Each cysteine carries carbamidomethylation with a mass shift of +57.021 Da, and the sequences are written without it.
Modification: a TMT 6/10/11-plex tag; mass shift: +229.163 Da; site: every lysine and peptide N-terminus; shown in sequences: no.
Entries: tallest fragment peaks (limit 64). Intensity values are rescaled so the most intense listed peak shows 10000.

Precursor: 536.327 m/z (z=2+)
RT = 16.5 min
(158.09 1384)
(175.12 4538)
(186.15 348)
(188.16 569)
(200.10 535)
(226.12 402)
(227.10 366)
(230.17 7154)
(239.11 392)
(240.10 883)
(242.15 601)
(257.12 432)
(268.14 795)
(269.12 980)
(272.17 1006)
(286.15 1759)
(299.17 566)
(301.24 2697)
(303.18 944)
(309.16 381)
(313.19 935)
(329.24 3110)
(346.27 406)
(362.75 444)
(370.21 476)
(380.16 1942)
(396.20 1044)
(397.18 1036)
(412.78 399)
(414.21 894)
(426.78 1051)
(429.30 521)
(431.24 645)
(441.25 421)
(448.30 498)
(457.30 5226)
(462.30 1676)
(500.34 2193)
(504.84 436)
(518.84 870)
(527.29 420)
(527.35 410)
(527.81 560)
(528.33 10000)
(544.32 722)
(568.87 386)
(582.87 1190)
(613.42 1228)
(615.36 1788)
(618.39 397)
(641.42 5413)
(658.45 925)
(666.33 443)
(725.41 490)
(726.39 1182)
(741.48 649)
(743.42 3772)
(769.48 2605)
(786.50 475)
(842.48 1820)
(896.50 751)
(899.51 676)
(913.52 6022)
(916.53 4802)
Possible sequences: {"VQALQQR": "very high"}
Modifications: only the fixed ones
Formula: C43[13C]4H83N14[15N]O13
Share of listed intensity explained: 64%
Bond coverage: 6 of 6
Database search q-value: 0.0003
Organism: Rattus norvegicus
Observed mass: 1070.639 Da
Order taken from the database: none
Identified fragments: {"y1-NH3": 158.09, "y1": 175.12, "int. QA": 200.10, "tag ion": 230.17, "int. LQ": 242.15, "int. QQ": 257.12, "y2-NH3": 286.15, "a1": 301.24, "y2": 303.18, "int. QAL": 313.19, "b1": 329.24, "int. LQQ": 370.21, "y3-NH3": 414.21, "a2": 429.30, "y3": 431.24, "int. QALQ": 441.25, "b2": 457.30, "a3": 500.34, "y4-NH3": 527.29, "precursor-NH3++": 527.81, "b3": 528.33, "y4": 544.32, "a4": 613.42, "y5": 615.36, "b4": 641.42, "y6-NH3": 726.39, "a5": 741.48, "y6": 743.42, "b5": 769.48}

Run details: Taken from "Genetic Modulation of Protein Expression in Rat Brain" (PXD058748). The material is from Rattus norvegicus. Conditions of this sample: material: whole brain. Enzyme used for proteolysis: trypsin. Peptides were fragmented with HCD and the spectra were recorded on Orbitrap Fusion.